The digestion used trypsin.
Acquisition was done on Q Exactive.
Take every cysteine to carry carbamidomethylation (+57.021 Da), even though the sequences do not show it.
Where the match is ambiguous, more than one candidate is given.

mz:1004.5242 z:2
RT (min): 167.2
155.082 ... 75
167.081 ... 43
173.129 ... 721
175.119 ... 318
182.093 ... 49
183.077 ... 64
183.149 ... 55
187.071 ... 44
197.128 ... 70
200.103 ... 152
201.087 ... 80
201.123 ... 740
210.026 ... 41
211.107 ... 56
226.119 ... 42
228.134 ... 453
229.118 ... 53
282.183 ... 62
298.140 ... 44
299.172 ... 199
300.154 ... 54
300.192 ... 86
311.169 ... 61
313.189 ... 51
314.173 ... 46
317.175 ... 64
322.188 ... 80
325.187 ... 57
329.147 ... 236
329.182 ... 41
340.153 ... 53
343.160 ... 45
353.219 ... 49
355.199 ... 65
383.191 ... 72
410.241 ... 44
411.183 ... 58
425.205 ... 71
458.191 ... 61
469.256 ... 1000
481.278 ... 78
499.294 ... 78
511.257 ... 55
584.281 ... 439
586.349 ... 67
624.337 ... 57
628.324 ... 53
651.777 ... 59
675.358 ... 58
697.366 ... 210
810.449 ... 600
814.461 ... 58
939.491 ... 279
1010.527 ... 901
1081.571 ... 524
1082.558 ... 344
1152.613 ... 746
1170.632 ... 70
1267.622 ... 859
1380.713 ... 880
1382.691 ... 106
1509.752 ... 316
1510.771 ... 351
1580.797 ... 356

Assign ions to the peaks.
y1: 175.12
y2: 322.19
y3: 469.26
y4: 584.28
y5: 697.37
y6: 810.45
y7: 939.49
y8: 1010.53
y9: 1081.57
y10: 1152.61
y11: 1267.62
y12: 1380.71
y13: 1509.75
y14: 1580.80
b2: 201.12
b3: 300.19
b5: 499.29
b6: 628.32
b3-H2O: 282.18
b4-H2O: 410.24
b5-H2O: 481.28
a2: 173.13
internal-AE-H2O: 183.08
internal-DA: 187.07
internal-QA: 200.10
internal-AE: 201.09
internal-VQ: 228.13
internal-ID: 229.12
internal-VQA: 299.17
internal-IDA: 300.15
internal-AEI: 314.17
internal-QAE: 329.15
internal-AAAE: 343.16

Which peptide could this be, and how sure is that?
TVVQAEIDAAAELIDFFR - 0.99

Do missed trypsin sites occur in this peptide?
No missed cleavages.